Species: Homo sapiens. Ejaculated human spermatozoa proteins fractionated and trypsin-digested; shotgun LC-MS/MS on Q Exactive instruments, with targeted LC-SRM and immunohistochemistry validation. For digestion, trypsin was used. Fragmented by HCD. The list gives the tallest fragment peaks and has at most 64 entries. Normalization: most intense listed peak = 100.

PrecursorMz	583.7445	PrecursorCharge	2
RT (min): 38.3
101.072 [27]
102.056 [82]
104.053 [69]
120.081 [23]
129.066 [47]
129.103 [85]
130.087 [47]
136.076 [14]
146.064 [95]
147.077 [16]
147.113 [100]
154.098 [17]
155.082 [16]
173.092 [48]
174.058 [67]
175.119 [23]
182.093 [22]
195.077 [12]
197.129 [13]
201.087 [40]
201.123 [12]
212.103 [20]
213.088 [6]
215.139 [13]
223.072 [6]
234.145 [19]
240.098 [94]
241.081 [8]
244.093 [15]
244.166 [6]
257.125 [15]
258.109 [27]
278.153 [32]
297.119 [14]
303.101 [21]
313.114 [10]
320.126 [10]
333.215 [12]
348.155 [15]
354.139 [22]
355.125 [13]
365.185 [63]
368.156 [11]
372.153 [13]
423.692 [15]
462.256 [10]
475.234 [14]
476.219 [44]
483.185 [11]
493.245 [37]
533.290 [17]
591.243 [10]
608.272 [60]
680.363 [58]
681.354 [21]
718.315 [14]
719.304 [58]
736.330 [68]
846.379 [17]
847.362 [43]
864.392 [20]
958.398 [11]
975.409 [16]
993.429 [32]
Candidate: (+42.01)-MEQQDQSMK
Est. probability: 99%
Molecular formula: C45H75N13O19S2 | Monoisotopic mass: 1165.4744 Da | Matched intensity: 68% | Bond coverage: 8 of 8 | Taxon: Homo sapiens | Measured neutral mass: 1165.474 Da
Matched peaks:
ion	m/z
y1	147.113
y2	278.153
y3	365.185
y4	493.245
y5	608.272
y6	736.330
y7	864.392
y8	993.429
b1	174.058
b2	303.101
y1-H2O	129.103
y1-NH3	130.087
y3-NH3	348.155
y4-H2O	475.234
y4-NH3	476.219
y5-NH3	591.243
y6-H2O	718.315
y6-NH3	719.304
y7-H2O	846.379
y7-NH3	847.362
y7-H2O²⁺	423.692
a1	146.064
internal EQ-H2O	240.098
internal QD	244.093
internal QQ	257.125
internal EQ	258.109
internal QQD	372.153
imm Q	101.072
imm E	102.056
imm M	104.053